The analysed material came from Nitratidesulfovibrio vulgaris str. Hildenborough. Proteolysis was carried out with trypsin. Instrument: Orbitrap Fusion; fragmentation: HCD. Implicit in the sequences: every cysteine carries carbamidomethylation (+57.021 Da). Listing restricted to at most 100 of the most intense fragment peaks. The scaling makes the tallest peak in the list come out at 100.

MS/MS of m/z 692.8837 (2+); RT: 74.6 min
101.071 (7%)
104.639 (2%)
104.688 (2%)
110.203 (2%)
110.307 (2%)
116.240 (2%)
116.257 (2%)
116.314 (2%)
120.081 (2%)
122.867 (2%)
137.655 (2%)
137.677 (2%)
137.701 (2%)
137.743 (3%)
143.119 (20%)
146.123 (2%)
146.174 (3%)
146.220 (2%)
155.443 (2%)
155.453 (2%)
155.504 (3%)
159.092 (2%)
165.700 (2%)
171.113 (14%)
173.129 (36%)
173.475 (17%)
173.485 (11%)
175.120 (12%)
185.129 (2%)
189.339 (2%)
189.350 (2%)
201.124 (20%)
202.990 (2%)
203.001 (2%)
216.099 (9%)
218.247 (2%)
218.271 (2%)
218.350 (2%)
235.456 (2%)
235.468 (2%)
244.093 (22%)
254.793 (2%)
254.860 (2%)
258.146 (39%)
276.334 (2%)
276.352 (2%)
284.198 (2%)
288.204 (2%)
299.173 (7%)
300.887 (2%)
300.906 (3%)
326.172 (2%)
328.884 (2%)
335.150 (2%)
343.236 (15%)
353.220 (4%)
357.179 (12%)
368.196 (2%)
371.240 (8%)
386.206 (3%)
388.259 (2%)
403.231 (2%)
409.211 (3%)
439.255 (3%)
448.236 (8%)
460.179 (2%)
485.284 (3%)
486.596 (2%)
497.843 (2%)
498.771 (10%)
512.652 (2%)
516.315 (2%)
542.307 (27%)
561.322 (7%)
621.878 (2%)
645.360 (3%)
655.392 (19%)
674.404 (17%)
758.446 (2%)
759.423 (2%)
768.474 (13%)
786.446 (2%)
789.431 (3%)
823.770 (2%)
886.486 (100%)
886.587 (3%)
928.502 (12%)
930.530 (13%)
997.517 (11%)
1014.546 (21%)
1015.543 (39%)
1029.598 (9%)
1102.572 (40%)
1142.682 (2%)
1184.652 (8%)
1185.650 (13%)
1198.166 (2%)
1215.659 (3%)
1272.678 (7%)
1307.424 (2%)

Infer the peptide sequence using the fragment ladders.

The precursor sits at m/z 692.8837 with charge 2+, so the neutral mass is 1383.753 Da.

Starting from water plus a proton (19.018), the y series reads from the C-terminus:
y1 175.120: +156.102 = R
y2 335.150: +160.030 = C(+57.02)
y3 448.236: +113.086 = L/I
y4 561.322: +113.086 = L/I
y5 674.404: +113.082 = L/I
y6 789.431: +115.027 = D
y7 886.486: +97.055 = P
y8 1014.546: +128.060 = Q
y10 1184.652: +170.106 = a gap that could be A + V, or G + L/I
From the end of the y ladder to the whole peptide (MH+): 200.11 = a gap that could be L/I + S, or T + V

Here is the b series, read from the N-terminus and starting from a proton (1.007):
b2 201.124: +200.117 = a gap that could be L/I + S, or T + V
b3 258.146: +57.022 = G

Across the two ladders, b 258.146 to the complement of y 1014.546: 113.08 = L/I

Combined: [200.117]GLQPDLLLCR. These steps give only the mass of each gap. Leu and Ile weigh the same, so both are written L.

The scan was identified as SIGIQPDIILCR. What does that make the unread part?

Gap 200.117 -> SI (200.116)
The whole peptide comes to 1383.754 Da, against 1383.753 measured.

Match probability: 0.99
Fragment assignments: 101.071 (imm. Q), 173.129 (a2), 175.120 (y1), 201.124 (b2), 258.146 (b3), 299.173 (int(GIQ)), 326.172 (int(PDI)), 335.150 (y2), 353.220 (b4-H2O), 439.255 (int(PDII)), 448.236 (y3), 498.771 (y8-H2O²⁺), 561.322 (y4), 674.404 (y5), 789.431 (y6), 886.486 (y7), 997.517 (y8-NH3), 1014.546 (y8), 1184.652 (y10)
Looks chimeric with: IGISSCLLGNPVR, charge 2, m/z 693.39; its peaks: 171.113 (b2), 284.198 (b3), 371.240 (y3), 485.284 (y4), 542.307 (y5), 655.392 (y6), 768.474 (y7), 928.502 (y8), 1015.543 (y9), 1102.572 (y10), 1215.659 (y11), 1272.678 (y12)